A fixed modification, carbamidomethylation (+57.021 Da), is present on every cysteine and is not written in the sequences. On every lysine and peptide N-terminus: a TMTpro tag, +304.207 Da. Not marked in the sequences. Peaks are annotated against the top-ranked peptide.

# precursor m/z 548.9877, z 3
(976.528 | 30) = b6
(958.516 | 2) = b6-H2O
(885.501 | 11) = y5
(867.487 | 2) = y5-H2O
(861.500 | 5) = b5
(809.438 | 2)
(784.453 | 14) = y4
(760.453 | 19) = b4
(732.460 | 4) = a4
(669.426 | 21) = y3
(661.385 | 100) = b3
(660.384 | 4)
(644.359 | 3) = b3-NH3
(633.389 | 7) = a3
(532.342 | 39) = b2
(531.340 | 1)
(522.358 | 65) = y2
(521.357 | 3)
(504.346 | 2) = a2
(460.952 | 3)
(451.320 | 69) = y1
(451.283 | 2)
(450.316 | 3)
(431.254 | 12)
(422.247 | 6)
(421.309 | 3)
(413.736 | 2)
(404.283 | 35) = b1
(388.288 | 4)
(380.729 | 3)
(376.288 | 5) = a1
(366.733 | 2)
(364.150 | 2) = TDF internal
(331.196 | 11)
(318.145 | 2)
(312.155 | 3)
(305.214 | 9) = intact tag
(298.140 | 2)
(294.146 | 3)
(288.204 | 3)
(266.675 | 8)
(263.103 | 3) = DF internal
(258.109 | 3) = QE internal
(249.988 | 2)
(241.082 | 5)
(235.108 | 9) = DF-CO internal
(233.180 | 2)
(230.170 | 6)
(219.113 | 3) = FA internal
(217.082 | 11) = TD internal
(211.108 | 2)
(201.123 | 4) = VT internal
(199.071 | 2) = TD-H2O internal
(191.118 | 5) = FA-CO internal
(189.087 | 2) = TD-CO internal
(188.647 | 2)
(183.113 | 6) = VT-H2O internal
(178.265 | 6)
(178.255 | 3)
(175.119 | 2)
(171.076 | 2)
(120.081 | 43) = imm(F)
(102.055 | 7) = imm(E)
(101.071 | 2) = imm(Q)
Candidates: {"VQEVTDFAK": "confident"}
Chemical formula: C62[13C]14H123N13[15N]4O22
Monoisotopic mass: 1643.9380 Da
Precursor mass error: +2.0 ppm
Protein: Albumin (Alb, P07724)
Protein's organism: Mus musculus
Order not shown by the fragments: none

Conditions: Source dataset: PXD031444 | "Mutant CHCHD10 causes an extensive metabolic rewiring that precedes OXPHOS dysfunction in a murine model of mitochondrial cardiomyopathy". Taxonomy: Mus musculus. Sample details: material: heart. Proteins were cut into peptides with trypsin. Instrument: Orbitrap Fusion Lumos, HCD.